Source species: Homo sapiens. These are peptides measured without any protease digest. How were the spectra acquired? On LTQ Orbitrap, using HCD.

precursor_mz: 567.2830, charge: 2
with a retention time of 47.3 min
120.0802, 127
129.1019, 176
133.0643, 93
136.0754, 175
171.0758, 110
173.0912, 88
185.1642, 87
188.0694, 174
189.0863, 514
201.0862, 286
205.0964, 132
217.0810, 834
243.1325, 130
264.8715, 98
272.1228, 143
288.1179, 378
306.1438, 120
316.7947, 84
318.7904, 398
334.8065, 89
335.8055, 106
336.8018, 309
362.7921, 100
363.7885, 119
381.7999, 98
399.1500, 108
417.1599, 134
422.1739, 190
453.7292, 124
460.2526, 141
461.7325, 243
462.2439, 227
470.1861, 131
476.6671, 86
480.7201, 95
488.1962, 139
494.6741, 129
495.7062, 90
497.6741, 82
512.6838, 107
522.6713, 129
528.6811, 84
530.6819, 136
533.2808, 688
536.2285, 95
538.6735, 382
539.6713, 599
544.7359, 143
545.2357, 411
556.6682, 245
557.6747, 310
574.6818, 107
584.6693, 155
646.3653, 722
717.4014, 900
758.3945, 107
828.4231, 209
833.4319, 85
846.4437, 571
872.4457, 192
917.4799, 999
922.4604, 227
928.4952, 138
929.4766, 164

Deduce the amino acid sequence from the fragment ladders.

Precursor record: m/z 567.2830 | charge 2+ | neutral mass 1132.551 Da.

Here is the y series, read from the C-terminus and starting from water plus a proton (19.018):
y1 205.0964: +186.0786 = W
y2 306.1438: +101.0474 = T
y3 462.2439: +156.1001 = R
y4 533.2808: +71.0369 = A
y5 646.3653: +113.0845 = L/I
y6 717.4014: +71.0361 = A
y7 846.4437: +129.0423 = E
y8 917.4799: +71.0362 = A
MH+ minus the last y ion: 216.08 = perhaps C + L/I, or D + T, or E + S (order unknown)

Take a proton (1.007) as the start and read the b series from the N-terminus:
b2 217.0810: +216.0737 = perhaps C + L/I, or D + T, or E + S (order unknown)
b3 288.1179: +71.0369 = A
b4 417.1599: +129.0420 = E
b5 488.1962: +71.0363 = A
b? 828.4231: +340.2269 = a gap, not read here
Remaining mass between the last b ion and MH+ - H2O: 287.13 = perhaps M + R, or T + W (order unknown)

Result: [216.0737 Da]AEALARTW, incomplete where a mass is shown. Any L could be I.

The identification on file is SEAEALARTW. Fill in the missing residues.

Gap 216.0737 -> SE (216.075)
Peptide mass: 1132.551 Da (calculated).

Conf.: 99%
Marked peaks:
917.4799 → y(8)
717.4014 → y(6)
217.0810 → b(2)
646.3653 → y(5)
533.2808 → y(4)
846.4437 → y(7)
189.0863 → a(2)
288.1179 → b(3)
201.0862 → EA internal
462.2439 → y(3)
828.4231 → b(8)
272.1228 → AEA internal
488.1962 → b(5)
417.1599 → b(4)
205.0964 → y(1)
470.1861 → b(5)-H2O
306.1438 → y(2)
399.1500 → b(4)-H2O
173.0912 → EA-CO internal